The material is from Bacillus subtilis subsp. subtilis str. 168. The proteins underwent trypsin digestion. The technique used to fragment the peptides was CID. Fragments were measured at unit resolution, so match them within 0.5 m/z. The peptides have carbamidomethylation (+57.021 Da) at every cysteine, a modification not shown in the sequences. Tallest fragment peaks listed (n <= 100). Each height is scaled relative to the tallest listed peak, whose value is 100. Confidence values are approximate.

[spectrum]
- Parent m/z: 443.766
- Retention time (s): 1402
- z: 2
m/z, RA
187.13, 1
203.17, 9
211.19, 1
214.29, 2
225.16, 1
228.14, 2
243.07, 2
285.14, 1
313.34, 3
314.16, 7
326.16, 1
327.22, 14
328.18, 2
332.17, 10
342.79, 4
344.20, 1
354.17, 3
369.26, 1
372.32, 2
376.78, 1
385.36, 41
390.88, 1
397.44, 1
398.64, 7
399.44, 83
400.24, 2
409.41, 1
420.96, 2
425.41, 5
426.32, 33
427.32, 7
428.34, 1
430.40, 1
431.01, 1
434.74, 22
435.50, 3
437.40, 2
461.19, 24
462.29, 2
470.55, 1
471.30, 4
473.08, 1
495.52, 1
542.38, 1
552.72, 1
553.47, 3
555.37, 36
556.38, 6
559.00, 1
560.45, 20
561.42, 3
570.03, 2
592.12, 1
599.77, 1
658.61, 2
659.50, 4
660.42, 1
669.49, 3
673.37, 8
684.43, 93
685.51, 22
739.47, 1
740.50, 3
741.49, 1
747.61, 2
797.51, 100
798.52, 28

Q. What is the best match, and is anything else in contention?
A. {"KVVVEEIA": "confident"}

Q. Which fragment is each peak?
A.
203.17  y2
332.17  y3
461.19  y4
560.45  y5
659.50  y6
327.22  b3
426.32  b4
555.37  b5
684.43  b6
797.51  b7
399.44  b7++
314.16  y3-H2O
740.50  y7-H2O
434.74  precursor-H2O++
427.32  b4 M+1
462.29  y4 M+1
556.38  b5 M+1
561.42  y5 M+1
660.42  y6 M+1
685.51  b6 M+1
741.49  y7-H2O M+1
798.52  b7 M+1

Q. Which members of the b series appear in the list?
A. b3, b4, b5, b6 and b7.